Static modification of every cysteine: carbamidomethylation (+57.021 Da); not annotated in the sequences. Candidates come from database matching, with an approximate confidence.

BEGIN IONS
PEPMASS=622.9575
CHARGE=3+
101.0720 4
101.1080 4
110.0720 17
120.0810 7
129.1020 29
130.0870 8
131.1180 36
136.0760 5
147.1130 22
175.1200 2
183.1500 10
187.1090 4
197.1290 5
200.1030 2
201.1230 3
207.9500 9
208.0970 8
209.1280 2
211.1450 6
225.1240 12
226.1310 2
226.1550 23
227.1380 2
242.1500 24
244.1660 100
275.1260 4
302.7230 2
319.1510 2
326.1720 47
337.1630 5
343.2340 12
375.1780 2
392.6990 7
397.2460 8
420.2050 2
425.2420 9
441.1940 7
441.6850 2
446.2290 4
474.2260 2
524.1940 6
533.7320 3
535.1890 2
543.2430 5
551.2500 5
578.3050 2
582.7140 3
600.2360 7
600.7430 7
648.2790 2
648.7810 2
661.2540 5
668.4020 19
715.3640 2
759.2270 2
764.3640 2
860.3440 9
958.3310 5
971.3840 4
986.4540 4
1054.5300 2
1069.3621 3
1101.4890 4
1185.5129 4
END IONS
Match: LQAQHHS(+79.97)MADPLDVPK (99%)
Calculated mass: 1865.8495 Da | Explained intensity: 71% | Cleavages seen: 8 of 15 | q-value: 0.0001 | Species: Neurospora crassa
Peak identities: y2 (244.1660), int DPL (326.1720), y1-H2O (129.1020), b2 (242.1500), y2-H2O (226.1550), y1 (147.1130), y6 (668.4020), Imm-H (110.0720), y3 (343.2340), b2-NH3 (225.1240), int PL-CO (183.1500), int PLDV (425.2420), y1-NH3 (130.0870), b10 2+ M+1 (600.7430), b10 2+ (600.2360), b7-H3PO4 2+ (392.6990), int PL (211.1450), b10-H3PO4 2+ (551.2500), int AQH (337.1630), int VP (197.1290), int HH (275.1260), b10-H3PO4 (1101.4890), Imm-Q (101.0720), Imm-K (101.1080), b9-H3PO4 (986.4540), y10-H3PO4 (1054.5300), b7 2+ (441.6850), b5 (578.3050), b6 (715.3640), y2-NH3 (227.1380), int QA (200.1030)

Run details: organism=Neurospora crassa. Conditions of this sample: strain: FGSC 2489; genotype: wild type; medium: Vogel's salts, pre-grown on 2% sucrose; treatment: D-xylose; dose: 2 mM; time: 2 minute; extract: IMAC phosphopeptide enrichment. Proteolysis: trypsin. The data come from Q Exactive.